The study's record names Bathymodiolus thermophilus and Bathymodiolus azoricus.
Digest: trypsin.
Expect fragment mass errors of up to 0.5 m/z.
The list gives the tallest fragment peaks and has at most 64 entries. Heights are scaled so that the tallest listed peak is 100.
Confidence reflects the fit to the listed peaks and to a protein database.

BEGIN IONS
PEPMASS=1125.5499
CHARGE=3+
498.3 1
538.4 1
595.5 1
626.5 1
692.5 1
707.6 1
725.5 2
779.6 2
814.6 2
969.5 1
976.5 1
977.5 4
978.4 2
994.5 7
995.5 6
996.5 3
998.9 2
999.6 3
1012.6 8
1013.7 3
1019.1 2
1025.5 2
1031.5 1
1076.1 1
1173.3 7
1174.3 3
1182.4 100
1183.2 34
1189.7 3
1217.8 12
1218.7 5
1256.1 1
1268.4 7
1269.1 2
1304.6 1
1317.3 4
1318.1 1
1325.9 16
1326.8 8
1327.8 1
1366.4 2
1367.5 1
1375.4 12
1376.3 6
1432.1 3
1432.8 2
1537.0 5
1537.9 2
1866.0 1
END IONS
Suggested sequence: NTSPIIVDTAPPATPIFSFTDTGSSDEDHITK (90%)
Modified residues: none
Elemental formula: C148H228N36O54
Measured neutral mass: 3373.628 Da
Order not fixed by the main ion series: N1-S3, P4-I5, P11-K32
Peaks accounted for: b10-H2O = 994.5, b10 = 1012.6, b10 M+1 = 1013.7, y22 2+ = 1182.4, y23 2+ = 1217.8, y24 2+ = 1268.4, y25 2+ = 1325.9, y26 2+ = 1375.4, y27 2+ = 1432.1, y29 2+ = 1537.0